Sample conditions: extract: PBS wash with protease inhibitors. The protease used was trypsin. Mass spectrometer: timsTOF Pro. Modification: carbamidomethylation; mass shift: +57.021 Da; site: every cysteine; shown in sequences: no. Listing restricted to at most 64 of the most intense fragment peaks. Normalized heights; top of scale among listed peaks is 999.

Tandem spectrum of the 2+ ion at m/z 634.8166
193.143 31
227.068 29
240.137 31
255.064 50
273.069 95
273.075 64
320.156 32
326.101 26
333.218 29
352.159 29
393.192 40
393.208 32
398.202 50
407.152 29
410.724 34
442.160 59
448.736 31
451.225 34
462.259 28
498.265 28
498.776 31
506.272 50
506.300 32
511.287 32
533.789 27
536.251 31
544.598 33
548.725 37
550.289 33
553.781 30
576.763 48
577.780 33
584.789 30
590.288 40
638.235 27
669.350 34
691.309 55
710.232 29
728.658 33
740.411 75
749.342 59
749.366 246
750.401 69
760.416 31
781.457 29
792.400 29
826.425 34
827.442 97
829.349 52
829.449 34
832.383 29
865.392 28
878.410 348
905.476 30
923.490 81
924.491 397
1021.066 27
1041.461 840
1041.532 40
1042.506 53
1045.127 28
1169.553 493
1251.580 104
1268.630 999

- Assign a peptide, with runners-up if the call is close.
  VKYENELSMR
Probability: 99%

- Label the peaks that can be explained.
  m/z 393.192: y(3)
m/z 407.152: internal-YEN
m/z 506.272: y(4)
m/z 576.763: y(9)-NH3++
m/z 749.366: y(6)
m/z 878.410: y(7)
m/z 1041.461: y(8)
m/z 1169.553: y(9)
m/z 1268.630: prec

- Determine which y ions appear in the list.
  y3, y4, y6, y7, y8 and y9.

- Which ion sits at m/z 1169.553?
  The identity of the m/z 1169.553 peak is y(9): the last 9 residues (KYENELSMR), charge 1+.

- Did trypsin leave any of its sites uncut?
  The chain stayed uncut after K2, which makes 1.

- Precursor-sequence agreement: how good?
  The calculated m/z is 634.8188, so the error is -3.5 ppm.